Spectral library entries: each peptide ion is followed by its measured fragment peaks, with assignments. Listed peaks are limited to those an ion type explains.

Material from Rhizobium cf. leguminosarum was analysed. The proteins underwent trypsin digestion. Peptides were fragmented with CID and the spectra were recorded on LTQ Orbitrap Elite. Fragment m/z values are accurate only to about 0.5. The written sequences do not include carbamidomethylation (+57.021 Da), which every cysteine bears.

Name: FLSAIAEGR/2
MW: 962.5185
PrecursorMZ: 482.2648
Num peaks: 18
233.0 26 a2
261.0 36 b2
343.1 9 y3-H2O
348.0 7 b3
361.1 11 y3
401.2 10 b4-H2O
408.6 46 y8++
419.2 8 b4
432.1 30 y4
433.2 8 y4 iso1
473.2 100 parent-H2O++
514.3 6 b5-H2O
532.2 23 b5
545.3 22 y5
616.3 16 y6
685.4 10 y7-H2O
703.4 87 y7
704.3 30 y7 iso1
Estimated confidence: 99%